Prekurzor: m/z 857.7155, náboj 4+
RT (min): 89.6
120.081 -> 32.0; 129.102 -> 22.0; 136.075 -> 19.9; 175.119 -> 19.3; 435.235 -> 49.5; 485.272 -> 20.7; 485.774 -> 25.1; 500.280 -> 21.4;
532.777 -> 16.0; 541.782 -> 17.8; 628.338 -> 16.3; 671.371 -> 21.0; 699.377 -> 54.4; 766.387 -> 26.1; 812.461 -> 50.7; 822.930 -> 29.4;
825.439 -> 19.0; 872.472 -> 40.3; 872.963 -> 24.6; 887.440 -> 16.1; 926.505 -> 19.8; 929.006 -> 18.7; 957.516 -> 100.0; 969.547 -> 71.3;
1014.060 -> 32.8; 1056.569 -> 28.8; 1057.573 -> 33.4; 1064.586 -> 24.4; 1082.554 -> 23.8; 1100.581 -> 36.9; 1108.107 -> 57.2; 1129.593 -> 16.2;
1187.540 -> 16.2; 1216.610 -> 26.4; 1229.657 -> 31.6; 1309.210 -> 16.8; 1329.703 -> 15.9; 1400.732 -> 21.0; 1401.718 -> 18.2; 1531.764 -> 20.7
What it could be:
* LRETQAINSSLSTLGLVIMALSNKESHVPYR | 99%
PTMs: none
Error: +1.0 ppm
Bond coverage: 21 of 30
Protein: Kinesin-like protein KIFC1 (KIFC1, Q9BW19)
Protein positions: 586-616
Organism: Homo sapiens
Stretches of unproven order: L1-T4, S22-K24, E25-S26, H27-V28, P29-Y30
Ion assignments: y17²⁺ (957.516), y20²⁺ (1108.107), b6 (699.377), b7 (812.461), y3 (435.235), y15²⁺ (872.472), b10 (1100.581), y18²⁺ (1014.060), y14²⁺ (822.930), y10 (1216.610), y13²⁺ (766.387), y19²⁺ (1064.586), b10-H2O (1082.554), b4 (500.280), y12 (1400.732), y5 (671.371), y13 (1531.764), Y immonium (136.075), b8 (926.505), y1 (175.119), y16²⁺ (929.006), b13 (1401.718), b10-H2O²⁺ (541.782), b5 (628.338), y7 (887.440), y11 (1329.703)

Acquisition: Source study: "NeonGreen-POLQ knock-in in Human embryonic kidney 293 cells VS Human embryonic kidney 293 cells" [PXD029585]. In terms of species, the sample is from Homo sapiens. Conditions of this sample: strain: HEK-293T; material: nuclear extract; extract: mNeonGreen-Trap immunoprecipitation. Protease for the digest: trypsin. How were the spectra acquired? On Orbitrap Exploris 480, using HCD.